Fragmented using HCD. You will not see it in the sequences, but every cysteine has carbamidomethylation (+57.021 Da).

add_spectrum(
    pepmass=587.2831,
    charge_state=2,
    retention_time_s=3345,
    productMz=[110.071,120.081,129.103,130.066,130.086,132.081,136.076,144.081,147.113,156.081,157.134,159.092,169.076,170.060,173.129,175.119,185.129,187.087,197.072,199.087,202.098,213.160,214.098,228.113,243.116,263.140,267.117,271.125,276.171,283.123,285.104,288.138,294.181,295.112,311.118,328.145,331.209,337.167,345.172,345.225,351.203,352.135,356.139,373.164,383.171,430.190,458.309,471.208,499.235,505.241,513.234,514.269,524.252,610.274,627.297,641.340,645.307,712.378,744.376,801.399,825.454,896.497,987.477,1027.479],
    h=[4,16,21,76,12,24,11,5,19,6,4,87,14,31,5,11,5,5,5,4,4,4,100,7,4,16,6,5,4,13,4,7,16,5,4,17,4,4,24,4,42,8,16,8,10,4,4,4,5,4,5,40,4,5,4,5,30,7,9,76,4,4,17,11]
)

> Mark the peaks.
- 120.081: imm(F)
- 129.103: y1-H2O
- 130.086: y1-NH3
- 136.076: imm(Y)
- 147.113: y1
- 159.092: imm(W)
- 267.117: int MY-CO
- 276.171: y2-H2O
- 288.138: int GVM
- 294.181: y2
- 295.112: int MY
- 345.172: a2
- 351.203: y3
- 352.135: int MYG
- 373.164: b2
- 430.190: b3
- 514.269: y4
- 645.307: y5
- 744.376: y6
- 801.399: y7
- 987.477: y8

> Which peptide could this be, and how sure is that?
WWGVMYGFK
Confidence in the match: 99%

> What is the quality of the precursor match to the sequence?
The mass error is +3.3 ppm, as the calculated m/z is 587.2811.